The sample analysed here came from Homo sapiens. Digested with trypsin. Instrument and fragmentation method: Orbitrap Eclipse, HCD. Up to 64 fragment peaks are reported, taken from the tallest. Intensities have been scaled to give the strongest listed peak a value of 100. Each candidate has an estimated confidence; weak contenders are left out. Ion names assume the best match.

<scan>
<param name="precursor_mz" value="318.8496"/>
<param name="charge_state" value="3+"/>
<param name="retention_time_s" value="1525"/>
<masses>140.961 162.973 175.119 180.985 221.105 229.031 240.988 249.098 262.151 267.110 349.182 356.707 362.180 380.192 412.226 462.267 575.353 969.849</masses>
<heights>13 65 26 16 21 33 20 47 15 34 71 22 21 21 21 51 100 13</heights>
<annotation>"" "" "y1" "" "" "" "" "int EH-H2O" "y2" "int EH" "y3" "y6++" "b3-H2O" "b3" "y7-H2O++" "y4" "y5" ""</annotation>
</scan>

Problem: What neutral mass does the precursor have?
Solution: A neutral mass of 953.527 Da follows from (m/z − 1.00728) × 3.

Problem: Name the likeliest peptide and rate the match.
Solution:
1. IEHLISSR (confidence 99%)